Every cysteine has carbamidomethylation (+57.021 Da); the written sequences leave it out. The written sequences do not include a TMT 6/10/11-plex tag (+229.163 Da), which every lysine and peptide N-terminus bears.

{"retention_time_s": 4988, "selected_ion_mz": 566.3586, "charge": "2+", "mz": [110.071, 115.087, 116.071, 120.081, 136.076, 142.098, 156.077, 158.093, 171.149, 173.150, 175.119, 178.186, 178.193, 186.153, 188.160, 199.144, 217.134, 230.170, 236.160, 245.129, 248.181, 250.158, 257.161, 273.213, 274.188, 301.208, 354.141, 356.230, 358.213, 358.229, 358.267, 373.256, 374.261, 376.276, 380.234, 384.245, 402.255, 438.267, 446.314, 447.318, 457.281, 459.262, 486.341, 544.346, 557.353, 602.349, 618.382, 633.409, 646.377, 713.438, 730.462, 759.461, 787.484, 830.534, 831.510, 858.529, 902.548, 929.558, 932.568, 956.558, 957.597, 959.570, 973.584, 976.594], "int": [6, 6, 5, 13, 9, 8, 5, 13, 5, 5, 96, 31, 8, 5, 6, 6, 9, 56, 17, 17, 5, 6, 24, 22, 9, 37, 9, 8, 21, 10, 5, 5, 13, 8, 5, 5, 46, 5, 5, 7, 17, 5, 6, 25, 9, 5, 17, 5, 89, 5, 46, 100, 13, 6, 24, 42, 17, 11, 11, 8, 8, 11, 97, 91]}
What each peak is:
175.12: y1+
274.19: y2+
373.26: y3+
486.34: y4+
633.41: y5+
730.46: y6+
831.51: y7+
301.21: b1+
402.26: b2+
646.38: b4+
759.46: b5+
858.53: b6+
957.60: b7+
158.09: y1-NH3+
257.16: y2-NH3+
356.23: y3-NH3+
713.44: y6-NH3+
384.25: b2-H2O+
273.21: a1+
374.26: a2+
618.38: a4+
830.53: a6+
557.35: precursor-H2O++
171.15: internal-VV-CO
199.14: internal-VV
217.13: internal-PF-CO
245.13: internal-PF
358.21: internal-PFL
457.28: internal-PFLV
459.26: internal-TPFL
120.08: Imm-F
230.17: tag ion
Putative peptide: ATPFLVVR
How sure: 99%
Next best: none in contention
Theoretical neutral mass: 1130.7015 Da
Mass error: +1.0 ppm
Share of listed intensity explained: 63%
Cleavages seen: 7 of 7
Neutral mass: 1130.703 Da
Specificity: one end was not made by the enzyme

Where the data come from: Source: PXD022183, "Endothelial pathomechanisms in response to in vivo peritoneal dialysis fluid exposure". The origin of the sample is Homo sapiens. The protein sample was treated with trypsin for digestion. Spectra were recorded on Q Exactive using HCD fragmentation.